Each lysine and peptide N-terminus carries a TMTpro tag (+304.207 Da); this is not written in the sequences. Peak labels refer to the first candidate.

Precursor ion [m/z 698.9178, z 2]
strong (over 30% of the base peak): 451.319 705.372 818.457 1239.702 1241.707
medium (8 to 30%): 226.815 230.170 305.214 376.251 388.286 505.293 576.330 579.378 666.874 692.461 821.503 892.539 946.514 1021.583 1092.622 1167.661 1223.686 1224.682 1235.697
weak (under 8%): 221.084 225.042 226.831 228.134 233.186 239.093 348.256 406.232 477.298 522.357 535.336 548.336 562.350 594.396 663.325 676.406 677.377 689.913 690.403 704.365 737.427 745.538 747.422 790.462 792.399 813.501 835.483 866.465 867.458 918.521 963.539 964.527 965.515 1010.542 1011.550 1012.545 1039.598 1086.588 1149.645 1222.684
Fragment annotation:
y1 451.319
y2 579.378
y3 692.461
y4 821.503
y5 892.539
y6 1021.583
b1 376.251
b2 505.293
b3 576.330
b4 705.372
b5 818.457
b6 946.514
y2-NH3 562.350
a1 348.256
a2 477.298
a3 548.336
a4 677.377
a5 790.462
a6 918.521
precursor-H2O++ 689.913
precursor-NH3++ 690.403
tag ion 305.214
Proposed peptides: {"AEAELQK": "almost certain"}
Mods: only the fixed ones | Elemental formula: C49[13C]14H107N11[15N]4O19 | Monoisotopic mass: 1395.8219 Da | Precursor mass error: -0.6 ppm | Explained intensity: 50% | Cleavages seen: 6 of 6 | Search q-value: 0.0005 | Residues whose order the peaks leave open: none

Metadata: Digestion was done with trypsin. Analysis was carried out on Orbitrap Fusion Lumos.